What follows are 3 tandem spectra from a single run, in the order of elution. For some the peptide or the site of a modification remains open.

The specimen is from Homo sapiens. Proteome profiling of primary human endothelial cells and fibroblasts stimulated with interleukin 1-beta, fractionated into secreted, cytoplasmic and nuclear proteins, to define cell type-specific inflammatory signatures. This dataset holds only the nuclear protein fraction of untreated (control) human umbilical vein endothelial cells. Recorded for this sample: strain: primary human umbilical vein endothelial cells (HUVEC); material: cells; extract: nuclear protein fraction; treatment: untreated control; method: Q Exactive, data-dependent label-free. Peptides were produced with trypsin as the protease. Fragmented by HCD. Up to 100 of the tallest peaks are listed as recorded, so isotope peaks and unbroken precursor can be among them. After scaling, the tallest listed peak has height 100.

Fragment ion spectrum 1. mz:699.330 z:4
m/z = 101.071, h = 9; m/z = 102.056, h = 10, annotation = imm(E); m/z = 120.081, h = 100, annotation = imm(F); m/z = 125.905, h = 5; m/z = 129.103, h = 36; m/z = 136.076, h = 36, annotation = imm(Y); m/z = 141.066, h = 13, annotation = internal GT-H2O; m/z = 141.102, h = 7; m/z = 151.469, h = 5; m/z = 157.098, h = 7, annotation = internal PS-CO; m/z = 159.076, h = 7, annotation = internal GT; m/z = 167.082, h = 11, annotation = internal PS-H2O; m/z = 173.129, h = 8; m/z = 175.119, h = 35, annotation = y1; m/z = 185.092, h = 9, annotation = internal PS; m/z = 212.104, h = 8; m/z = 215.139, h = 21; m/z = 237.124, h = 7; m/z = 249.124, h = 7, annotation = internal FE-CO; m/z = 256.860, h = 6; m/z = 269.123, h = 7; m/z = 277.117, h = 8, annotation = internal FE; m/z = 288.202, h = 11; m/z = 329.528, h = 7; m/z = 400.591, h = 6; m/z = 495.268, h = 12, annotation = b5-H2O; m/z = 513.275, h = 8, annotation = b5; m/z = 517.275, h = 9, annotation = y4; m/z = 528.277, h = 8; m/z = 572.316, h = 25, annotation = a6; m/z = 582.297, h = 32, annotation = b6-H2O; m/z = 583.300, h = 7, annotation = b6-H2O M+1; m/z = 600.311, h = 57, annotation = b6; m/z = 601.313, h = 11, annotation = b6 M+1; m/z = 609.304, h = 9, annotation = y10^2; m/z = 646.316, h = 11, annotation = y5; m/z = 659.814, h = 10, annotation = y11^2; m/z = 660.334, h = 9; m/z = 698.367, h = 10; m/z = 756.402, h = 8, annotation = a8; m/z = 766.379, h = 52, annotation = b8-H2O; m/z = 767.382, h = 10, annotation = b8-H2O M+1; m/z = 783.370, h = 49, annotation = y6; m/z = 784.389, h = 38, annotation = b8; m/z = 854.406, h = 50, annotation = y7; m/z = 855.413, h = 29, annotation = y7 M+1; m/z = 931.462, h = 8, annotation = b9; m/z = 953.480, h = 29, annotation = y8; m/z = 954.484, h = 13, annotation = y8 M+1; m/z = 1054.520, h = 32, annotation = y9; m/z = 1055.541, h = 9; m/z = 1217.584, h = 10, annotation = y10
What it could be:
* RAPSTSPSFEGTQ[Deamidated]ETYTVAHEENVR (weak, 60%)
* RAPSTSPSFEGTQETYTVAHEENVR with an M+1 precursor (weak, 40%)

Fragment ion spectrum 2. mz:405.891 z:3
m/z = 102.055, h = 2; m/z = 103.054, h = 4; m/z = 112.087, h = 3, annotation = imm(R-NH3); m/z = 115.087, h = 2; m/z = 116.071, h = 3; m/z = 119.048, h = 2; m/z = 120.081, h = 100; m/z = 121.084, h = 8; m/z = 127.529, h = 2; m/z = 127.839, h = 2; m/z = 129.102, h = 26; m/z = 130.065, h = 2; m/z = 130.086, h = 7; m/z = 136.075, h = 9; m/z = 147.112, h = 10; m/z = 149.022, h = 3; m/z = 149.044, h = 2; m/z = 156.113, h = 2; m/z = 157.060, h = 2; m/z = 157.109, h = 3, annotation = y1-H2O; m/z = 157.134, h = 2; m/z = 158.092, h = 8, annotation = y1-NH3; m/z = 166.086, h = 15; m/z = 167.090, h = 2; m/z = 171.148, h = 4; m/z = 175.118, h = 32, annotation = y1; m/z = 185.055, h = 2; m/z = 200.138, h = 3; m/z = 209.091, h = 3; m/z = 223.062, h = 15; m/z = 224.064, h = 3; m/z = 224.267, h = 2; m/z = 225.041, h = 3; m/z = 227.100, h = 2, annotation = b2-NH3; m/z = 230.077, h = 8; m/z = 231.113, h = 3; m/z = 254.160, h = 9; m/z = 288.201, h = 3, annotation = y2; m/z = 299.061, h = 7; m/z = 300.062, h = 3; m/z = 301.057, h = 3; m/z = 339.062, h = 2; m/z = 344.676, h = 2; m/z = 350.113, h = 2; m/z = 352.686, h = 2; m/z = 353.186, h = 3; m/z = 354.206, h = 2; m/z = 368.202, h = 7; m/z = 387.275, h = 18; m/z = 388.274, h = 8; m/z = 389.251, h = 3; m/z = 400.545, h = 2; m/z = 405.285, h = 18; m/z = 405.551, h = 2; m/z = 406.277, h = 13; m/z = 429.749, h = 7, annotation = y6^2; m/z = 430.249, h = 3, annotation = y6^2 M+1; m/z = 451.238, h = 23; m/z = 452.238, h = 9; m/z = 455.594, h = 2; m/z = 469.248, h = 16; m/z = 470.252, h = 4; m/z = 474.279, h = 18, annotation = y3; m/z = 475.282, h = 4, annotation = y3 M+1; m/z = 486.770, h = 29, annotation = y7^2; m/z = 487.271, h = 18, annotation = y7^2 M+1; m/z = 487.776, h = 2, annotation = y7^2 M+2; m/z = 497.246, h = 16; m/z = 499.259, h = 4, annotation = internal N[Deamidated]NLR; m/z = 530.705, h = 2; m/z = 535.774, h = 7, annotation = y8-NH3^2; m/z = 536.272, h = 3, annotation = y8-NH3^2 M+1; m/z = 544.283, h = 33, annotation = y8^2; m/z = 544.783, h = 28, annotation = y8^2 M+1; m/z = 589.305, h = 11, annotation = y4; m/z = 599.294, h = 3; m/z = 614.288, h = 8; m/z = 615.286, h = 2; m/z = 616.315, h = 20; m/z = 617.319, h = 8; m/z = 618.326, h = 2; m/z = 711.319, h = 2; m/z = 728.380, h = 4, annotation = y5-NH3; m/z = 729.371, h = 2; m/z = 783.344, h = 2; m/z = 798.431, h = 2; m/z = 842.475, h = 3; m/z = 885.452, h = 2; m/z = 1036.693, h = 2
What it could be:
* KN[Deamidated]NLRDWLR (very strong, 99%)
Cleavages seen: 7 of 8 | Residues whose order the peaks leave open: L4-R5

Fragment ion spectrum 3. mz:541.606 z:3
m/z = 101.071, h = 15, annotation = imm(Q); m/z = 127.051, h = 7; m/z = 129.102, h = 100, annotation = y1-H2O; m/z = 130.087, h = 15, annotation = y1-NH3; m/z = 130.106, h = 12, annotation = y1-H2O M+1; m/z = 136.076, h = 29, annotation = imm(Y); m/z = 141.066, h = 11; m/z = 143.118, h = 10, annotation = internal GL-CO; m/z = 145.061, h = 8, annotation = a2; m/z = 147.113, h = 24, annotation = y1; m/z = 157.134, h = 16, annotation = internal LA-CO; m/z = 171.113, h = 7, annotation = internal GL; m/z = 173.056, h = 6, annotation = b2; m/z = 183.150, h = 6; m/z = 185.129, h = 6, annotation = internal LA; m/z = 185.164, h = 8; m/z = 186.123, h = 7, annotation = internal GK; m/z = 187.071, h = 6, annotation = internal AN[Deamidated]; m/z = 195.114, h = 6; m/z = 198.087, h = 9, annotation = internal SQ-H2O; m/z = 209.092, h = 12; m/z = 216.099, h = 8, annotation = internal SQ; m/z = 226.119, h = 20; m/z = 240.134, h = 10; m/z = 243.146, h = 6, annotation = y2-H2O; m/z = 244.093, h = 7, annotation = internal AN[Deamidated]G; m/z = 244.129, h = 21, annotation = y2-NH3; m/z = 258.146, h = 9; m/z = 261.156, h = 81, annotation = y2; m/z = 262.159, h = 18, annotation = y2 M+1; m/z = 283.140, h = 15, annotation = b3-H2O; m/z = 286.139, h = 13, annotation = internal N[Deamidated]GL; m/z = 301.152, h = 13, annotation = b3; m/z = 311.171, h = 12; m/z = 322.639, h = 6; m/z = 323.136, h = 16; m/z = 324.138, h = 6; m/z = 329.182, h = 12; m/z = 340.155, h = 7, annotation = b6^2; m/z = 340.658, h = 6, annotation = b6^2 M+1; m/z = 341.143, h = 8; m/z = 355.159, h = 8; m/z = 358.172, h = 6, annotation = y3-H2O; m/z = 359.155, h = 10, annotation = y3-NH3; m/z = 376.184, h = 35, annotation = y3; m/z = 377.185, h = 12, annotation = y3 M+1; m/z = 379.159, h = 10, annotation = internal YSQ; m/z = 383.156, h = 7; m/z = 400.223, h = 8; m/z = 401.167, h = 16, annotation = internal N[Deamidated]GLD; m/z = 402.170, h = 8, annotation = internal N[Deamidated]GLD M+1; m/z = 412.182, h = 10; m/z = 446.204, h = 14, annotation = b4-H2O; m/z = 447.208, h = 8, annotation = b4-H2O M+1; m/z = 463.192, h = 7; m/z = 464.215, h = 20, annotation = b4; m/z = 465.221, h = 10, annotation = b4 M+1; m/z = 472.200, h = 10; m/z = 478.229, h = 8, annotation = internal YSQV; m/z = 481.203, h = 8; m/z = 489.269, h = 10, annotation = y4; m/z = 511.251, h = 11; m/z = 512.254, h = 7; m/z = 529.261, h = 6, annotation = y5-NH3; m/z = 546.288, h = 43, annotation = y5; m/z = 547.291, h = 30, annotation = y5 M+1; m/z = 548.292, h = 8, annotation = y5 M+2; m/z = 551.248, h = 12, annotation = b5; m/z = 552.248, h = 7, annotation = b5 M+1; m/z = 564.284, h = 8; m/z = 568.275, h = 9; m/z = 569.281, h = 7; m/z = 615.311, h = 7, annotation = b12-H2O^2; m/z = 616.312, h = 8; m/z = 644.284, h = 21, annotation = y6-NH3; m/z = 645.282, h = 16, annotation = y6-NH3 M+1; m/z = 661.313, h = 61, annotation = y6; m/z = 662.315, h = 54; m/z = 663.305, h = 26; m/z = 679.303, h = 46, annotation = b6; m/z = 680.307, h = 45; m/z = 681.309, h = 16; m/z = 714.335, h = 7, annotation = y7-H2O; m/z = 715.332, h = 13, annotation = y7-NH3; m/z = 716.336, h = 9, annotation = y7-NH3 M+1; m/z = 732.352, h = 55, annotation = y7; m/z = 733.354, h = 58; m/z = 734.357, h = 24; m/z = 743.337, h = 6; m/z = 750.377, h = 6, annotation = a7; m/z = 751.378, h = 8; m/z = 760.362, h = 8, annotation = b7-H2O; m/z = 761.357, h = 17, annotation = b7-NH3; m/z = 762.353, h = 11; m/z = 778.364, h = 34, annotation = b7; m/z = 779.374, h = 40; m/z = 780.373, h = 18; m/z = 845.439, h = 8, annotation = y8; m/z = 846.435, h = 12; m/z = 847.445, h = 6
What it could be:
* DGKYSQVLAN[Deamidated]GLDNK (very strong, 99%)
Cleavages seen: 13 of 14 | Residues whose order the peaks leave open: D1-G2